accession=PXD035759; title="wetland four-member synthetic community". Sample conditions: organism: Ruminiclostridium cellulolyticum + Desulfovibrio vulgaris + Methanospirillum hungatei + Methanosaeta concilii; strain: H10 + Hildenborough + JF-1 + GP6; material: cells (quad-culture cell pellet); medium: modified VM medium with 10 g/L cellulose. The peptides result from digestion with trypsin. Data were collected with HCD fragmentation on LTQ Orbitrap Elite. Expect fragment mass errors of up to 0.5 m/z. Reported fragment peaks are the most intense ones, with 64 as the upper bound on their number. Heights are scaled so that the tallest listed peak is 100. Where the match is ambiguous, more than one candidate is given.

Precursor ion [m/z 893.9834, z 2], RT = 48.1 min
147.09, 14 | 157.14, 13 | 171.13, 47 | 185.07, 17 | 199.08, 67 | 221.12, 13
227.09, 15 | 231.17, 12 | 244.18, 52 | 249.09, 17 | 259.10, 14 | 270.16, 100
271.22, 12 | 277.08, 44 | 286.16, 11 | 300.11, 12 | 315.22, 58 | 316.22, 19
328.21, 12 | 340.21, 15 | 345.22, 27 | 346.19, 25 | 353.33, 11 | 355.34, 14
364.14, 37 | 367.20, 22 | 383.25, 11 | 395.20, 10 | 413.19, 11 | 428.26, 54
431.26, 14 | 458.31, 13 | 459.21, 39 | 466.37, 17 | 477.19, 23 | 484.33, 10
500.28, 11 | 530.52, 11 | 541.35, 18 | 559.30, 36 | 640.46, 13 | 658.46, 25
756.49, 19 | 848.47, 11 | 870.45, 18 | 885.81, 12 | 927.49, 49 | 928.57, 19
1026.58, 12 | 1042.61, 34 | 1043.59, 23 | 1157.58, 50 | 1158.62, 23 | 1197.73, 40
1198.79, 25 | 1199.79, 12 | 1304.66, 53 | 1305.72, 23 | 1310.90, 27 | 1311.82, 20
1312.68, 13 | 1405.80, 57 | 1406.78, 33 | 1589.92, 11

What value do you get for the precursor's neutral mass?
1785.952 Da, where the mass equals 2 times (m/z − 1.00728).

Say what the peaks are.
| m/z | ion |
|---|---|
| 147.09 | y1 |
| 249.09 | a2 |
| 259.10 | b2-H2O |
| 277.08 | b2 |
| 315.22 | y3 |
| 364.14 | b3 |
| 428.26 | y4 |
| 459.21 | b4-H2O |
| 477.19 | b4 |
| 541.35 | y5 |
| 1197.73 | y11 |
| 1198.79 | y11 isotope |
| 1310.90 | y12 |
| 1311.82 | y12 isotope |

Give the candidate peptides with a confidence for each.
M(ox)ESIINDNVTLILPAK, probability 0.98

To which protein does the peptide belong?
Putative anti-sigma regulatory factor, serine/threonine protein kinase (Ccel_0399, B8I5W7, Ruminiclostridium cellulolyticum), residues 1 to 16.

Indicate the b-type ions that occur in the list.
b2, b3 and b4.

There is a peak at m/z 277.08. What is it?
m/z 277.08 is identified as b2, representing the first 2 residues (ME), charge 1+.

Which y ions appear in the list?
y1, y3, y4, y5, y11 and y12.